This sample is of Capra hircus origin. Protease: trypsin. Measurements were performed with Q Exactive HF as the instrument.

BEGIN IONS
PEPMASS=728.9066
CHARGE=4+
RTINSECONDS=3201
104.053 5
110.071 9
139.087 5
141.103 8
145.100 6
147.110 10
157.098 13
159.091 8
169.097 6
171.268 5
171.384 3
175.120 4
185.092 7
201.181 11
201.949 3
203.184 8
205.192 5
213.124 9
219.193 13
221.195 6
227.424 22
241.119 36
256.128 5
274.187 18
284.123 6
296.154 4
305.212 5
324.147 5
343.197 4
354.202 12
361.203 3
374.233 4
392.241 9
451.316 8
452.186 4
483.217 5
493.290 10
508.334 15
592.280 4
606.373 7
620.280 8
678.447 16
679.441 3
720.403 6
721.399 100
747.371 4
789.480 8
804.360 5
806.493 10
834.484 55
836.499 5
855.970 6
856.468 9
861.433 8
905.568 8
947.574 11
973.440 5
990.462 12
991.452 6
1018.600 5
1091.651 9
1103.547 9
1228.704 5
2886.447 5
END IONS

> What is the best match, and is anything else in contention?
1. [+304.2054]-STLDLIAPSPADAQHWVQGLGK[+304.2054] (almost certain)

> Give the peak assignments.
ion	m/z
y1	451.316
y2	508.334
y4	678.447
y5	806.493
y6	905.568
y7	1091.651
y8	1228.704
y13 2+	855.970
b1	392.241
b2	493.290
b3	606.373
b4	721.399
b5	834.484
b6	947.574
b7	1018.600
y5-NH3	789.480
int. AP-CO	141.103
int. PS-CO	157.098
int. AP	169.097
int. PS	185.092
int. APS	256.128
int. PAD	284.123
int. DAQH	452.186
int. PADAQ	483.217
imm. H	110.071
imm. W	159.091
tag ion	305.212
y13 2+ iso1	856.468

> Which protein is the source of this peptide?
Phosphoinositide phospholipase C (A0A8C2PI37), residues 347 to 368 (not unique: other genes encoding it, 4).